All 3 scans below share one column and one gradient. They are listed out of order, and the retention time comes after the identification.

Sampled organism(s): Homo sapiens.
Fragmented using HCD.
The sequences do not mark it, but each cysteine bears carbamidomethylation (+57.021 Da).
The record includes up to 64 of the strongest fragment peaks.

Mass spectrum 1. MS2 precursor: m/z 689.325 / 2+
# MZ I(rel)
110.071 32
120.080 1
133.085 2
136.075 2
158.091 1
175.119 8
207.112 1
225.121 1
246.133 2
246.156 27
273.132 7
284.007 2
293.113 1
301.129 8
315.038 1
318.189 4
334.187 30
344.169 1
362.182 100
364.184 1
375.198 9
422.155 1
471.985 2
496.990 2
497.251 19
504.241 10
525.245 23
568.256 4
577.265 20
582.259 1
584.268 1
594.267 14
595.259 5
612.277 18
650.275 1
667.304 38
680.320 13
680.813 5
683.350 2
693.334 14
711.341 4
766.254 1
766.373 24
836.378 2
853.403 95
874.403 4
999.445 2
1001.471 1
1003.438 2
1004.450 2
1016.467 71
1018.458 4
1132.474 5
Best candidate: (pyro)-QLHYSVYEEAR, confident, 99%
Peak annotations: 362.182 -> b3, 853.403 -> y7, 1016.467 -> y8, 667.304 -> y5, 110.071 -> H immonium, 334.187 -> a3, 246.156 -> y2, 766.373 -> y6, 525.245 -> b4, 577.265 -> y9++, 497.251 -> a4, 612.277 -> b5, 693.334 -> b6-H2O, 594.267 -> b5-H2O, 680.320 -> p-H2O++, 504.241 -> y4, 375.198 -> y3, 175.119 -> y1, 301.129 -> internal HY, 273.132 -> internal HY-CO, 680.813 -> p-NH3++, 874.403 -> b7, 711.341 -> b6, 568.256 -> y9-H2O++, 999.445 -> y8-NH3, 136.075 -> Y immonium, 836.378 -> y7-NH3, 683.350 -> a6, 344.169 -> b3-H2O, 225.121 -> b2, 207.112 -> b2-H2O, 650.275 -> y5-NH3, 293.113 -> internal YE, 422.155 -> internal YEE, 158.091 -> y1-NH3
Retention time: 59.0 min

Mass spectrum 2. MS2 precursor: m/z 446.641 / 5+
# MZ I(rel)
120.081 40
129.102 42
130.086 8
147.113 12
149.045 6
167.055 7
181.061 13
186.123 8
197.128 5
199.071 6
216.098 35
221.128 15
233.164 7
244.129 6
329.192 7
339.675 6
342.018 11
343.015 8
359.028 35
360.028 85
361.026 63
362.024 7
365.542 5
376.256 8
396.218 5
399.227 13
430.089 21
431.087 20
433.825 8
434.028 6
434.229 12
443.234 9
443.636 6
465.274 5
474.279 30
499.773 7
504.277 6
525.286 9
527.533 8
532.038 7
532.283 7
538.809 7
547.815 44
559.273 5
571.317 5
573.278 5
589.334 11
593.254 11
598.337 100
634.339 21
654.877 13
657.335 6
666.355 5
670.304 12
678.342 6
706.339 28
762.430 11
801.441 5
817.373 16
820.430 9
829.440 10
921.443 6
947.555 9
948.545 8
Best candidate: SQIDKSDFITFGKKEETKK, confident, 99%
Peak annotations: 598.337 -> y10++, 547.815 -> y9++, 129.102 -> y1-H2O, 120.081 -> F immonium, 216.098 -> b2, 474.279 -> y8++, 634.339 -> y5, 399.227 -> y10+++, 654.877 -> y11++, 147.113 -> y1, 589.334 -> y10-H2O++, 762.430 -> y6, 829.440 -> y14++, 947.555 -> y8, 820.430 -> y14-H2O++, 443.234 -> p-NH3^5, 130.086 -> y1-NH3, 376.256 -> y3, 186.123 -> internal GK, 538.809 -> y9-H2O++, 244.129 -> internal DK, 199.071 -> b2-NH3, 921.443 -> b8, 465.274 -> y8-H2O++, 559.273 -> b10-H2O++, 365.542 -> y9+++
Retention time: 32.8 min

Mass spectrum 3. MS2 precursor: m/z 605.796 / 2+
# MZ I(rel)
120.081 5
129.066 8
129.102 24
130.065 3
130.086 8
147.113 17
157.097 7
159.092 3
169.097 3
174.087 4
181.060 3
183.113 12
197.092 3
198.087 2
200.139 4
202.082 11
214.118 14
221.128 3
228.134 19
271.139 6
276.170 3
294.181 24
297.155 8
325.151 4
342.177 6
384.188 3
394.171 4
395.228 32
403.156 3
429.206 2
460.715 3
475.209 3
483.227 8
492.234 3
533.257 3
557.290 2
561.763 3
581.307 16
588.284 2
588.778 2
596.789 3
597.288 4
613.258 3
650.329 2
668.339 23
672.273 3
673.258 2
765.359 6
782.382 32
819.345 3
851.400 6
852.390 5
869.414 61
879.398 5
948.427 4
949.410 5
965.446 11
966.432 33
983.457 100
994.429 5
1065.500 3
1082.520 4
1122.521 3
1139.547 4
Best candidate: AGVNSNSWTFK, confident, 99%
Peak annotations: 983.457 -> y8, 869.414 -> y7, 966.432 -> y8-NH3, 782.382 -> y6, 395.228 -> y3, 294.181 -> y2, 129.102 -> y1-H2O, 668.339 -> y5, 228.134 -> b3, 147.113 -> y1, 581.307 -> y4, 214.118 -> internal VN, 202.082 -> internal NS, 965.446 -> y8-H2O, 483.227 -> y8-H2O++, 130.086 -> y1-NH3, 129.066 -> b2, 157.097 -> internal GV, 342.177 -> b4, 765.359 -> y6-NH3, 851.400 -> y7-H2O, 271.139 -> internal GVN, 120.081 -> F immonium, 852.390 -> y7-NH3, 200.139 -> a3, 1139.547 -> y10, 1082.520 -> y9, 597.288 -> p-NH3++, 174.087 -> internal NS-CO, 325.151 -> b4-NH3, 159.092 -> W immonium, 596.789 -> p-H2O++, 1065.500 -> y9-NH3, 276.170 -> y2-H2O, 403.156 -> internal NSNS, 533.257 -> y9-NH3++, 561.763 -> y10-NH3++, 613.258 -> b7-NH3, 1122.521 -> y10-NH3, 492.234 -> y8++, 429.206 -> b5, 650.329 -> y5-H2O
Retention time: 36.0 min